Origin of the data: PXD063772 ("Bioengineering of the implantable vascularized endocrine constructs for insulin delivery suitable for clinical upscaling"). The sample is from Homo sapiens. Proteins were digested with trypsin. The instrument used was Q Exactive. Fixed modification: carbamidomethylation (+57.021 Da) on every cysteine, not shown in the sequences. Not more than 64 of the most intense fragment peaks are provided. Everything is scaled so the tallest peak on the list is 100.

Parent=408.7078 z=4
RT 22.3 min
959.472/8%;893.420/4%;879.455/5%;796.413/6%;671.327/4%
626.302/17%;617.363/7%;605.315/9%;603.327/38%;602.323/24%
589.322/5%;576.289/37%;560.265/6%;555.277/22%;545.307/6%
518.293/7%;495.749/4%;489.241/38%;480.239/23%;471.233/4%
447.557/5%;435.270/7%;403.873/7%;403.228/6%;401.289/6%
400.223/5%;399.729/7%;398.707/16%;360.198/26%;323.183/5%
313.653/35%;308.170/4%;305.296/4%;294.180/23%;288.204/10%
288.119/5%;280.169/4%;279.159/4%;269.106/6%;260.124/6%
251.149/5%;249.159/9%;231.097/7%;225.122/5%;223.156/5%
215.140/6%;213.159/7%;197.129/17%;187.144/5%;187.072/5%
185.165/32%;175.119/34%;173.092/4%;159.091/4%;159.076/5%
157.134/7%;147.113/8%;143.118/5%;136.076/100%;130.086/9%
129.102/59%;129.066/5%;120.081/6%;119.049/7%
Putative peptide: YKMHLYGLHEGQR (confidence 0.99)
Precursor error: -1.1 ppm
Matched intensity: 45%
Backbone bonds with an ion: 9 of 12
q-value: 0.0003
Protein match: Tenascin-X (TNXB, P22105)
Taxon: Homo sapiens
Observed mass: 1630.802 Da
Labelled peaks: {"136.076": "Imm-Y", "489.241": "y4", "313.653": "y5++", "175.119": "y1", "360.198": "y3", "480.239": "y8++", "626.302": "y5", "398.707": "y7++", "605.315": "y10++", "959.472": "y8", "403.873": "y10+++", "269.106": "int. MH", "796.413": "y7", "560.265": "b4", "447.557": "y11+++", "225.122": "b5+++", "251.149": "int. HL", "187.072": "int. EG", "223.156": "int. HL-CO", "159.076": "int. EG-CO", "471.233": "y4-H2O", "308.170": "int. GLH"}